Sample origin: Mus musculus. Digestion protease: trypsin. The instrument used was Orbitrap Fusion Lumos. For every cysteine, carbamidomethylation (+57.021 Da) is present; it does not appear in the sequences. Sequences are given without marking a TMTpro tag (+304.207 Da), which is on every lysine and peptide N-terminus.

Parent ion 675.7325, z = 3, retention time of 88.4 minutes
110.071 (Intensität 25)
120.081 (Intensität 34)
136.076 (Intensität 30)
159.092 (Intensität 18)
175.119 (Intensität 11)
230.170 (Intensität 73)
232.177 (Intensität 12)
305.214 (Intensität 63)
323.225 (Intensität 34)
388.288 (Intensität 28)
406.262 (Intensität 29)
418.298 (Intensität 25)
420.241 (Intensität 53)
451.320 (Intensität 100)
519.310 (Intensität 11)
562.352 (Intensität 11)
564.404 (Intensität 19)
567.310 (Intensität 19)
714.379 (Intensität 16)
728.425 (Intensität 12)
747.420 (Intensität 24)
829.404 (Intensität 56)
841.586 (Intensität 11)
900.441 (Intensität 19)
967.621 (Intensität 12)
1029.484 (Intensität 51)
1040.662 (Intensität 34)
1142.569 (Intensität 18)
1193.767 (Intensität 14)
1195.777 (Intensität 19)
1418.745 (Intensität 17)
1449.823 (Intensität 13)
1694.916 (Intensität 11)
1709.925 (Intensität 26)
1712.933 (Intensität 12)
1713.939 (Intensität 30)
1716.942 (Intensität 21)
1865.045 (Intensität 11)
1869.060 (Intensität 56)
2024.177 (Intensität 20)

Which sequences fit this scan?
DFFDAEIKK
Probability: 0.99

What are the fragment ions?
- y1, 451.320
- cleaved tag, 305.214
- b4, 829.404
- b1, 420.241
- b6, 1029.484
- imm(F), 120.081
- b5, 900.441
- b2, 567.310
- b7, 1142.569
- b3, 714.379